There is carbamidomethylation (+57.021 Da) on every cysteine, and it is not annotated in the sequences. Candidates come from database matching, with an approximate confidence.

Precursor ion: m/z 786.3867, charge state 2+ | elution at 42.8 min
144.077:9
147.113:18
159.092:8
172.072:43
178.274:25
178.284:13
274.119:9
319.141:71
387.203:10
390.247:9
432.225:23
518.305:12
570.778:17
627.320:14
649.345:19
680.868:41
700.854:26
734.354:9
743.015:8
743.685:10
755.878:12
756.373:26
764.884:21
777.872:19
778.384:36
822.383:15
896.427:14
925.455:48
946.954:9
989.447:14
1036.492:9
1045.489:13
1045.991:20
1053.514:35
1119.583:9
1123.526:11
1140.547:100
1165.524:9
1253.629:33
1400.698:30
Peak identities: 147.113 [y1] | 390.247 [y3] | 518.305 [y4] | 649.345 [y5] | 778.384 [y6] | 925.455 [y7] | 1053.514 [y8] | 1140.547 [y9] | 570.778 [y9^2+] | 1253.629 [y10] | 627.320 [y10^2+] | 1400.698 [y11] | 700.854 [y11^2+] | 172.072 [b1] | 319.141 [b2] | 432.225 [b3] | 1036.492 [y8-17] | 1123.526 [y9-17] | 144.077 [a1] | 777.872 [p-17^2+]
Peptide: (+43.01)-QFLSQFEMQSRK
Estimated probability: 90%
Modifications: carbamylation on the N-terminus
Elemental formula: C68H106N20O21S
Calculated mass: 1570.7562 Da
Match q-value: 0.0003
Measured neutral mass: 1570.759 Da
Order not shown by the fragments: S10-R11

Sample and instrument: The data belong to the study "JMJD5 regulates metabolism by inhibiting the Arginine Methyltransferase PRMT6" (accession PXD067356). The study's record names Homo sapiens and Mus musculus. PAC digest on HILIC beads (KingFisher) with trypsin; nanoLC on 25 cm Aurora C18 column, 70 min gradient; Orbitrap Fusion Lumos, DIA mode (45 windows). Sample conditions: genotype: JMJD5 wild type. Peptides were generated by digestion with trypsin. The instrument was Orbitrap Fusion Lumos, and the fragmentation method was HCD.